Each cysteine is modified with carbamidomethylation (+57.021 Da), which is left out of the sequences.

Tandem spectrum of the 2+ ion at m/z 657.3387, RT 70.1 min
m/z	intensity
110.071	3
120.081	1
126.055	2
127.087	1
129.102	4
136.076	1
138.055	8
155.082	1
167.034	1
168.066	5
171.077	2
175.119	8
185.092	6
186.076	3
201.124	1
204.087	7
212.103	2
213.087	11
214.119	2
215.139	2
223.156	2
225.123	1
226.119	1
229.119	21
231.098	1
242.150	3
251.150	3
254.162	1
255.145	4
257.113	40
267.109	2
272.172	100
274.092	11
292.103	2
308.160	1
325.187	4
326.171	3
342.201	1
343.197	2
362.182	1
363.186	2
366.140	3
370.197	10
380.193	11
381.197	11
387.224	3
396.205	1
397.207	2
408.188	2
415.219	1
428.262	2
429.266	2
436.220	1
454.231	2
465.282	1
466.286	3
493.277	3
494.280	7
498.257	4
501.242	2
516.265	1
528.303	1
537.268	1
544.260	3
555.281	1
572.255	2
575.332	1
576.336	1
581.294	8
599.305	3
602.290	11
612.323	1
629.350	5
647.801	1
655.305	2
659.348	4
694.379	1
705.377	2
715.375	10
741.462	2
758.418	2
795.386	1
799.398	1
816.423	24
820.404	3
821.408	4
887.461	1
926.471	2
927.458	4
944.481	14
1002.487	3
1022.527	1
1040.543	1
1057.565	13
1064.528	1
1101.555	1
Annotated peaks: y1 175.119; y2 272.172; y4 501.242; y5 602.290; y6 715.375; y7 816.423; y8 944.481; y9 1057.565; b2 257.113; b3 370.197; b4 498.257; b5 599.305; y2-H2O 254.162; y2-NH3 255.145; y7-NH3 799.398; y8-H2O 926.471; y8-NH3 927.458; y9-NH3 1040.543; b5-H2O 581.294; b6-H2O 694.379; a2 229.119; a3 342.201; internal DP-CO 185.092; internal DP 213.087; internal TI 215.139; internal LQ 242.150; internal LQT-H2O 325.187; internal LQT 343.197
Proposed peptides:
1. [Delta:H(2)C(2)]-TELQTITNDPR - 85%
Modifications: an acetaldehyde adduct on the N-terminus
Precursor mass error: +0.4 ppm
Cleavages seen: 8 of 10
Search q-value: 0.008
Source protein: Collagen alpha-3(VI) chain (COL6A3, P12111)
Protein positions: 1581-1591
Observed mass: 1312.663 Da
Residues the ladder does not order: T1-E2, N8-D9

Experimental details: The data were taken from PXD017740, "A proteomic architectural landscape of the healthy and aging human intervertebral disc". Sample species: Homo sapiens. Spatial proteomics of human lumbar intervertebral discs from a young and an aged cadaver, sampling 11 locations (outer and inner annulus fibrosus, nucleus pulposus and transition zone) across three disc levels to build a reference proteome and describe age-related changes. Recorded for this sample: material: intervertebral disc; extract: 4M guanidine hydrochloride extract, tryptic peptides; fraction: high pH reversed-phase fraction 2. Proteins were proteolysed with trypsin. Fragment spectra were generated by HCD and measured on Orbitrap Fusion Lumos.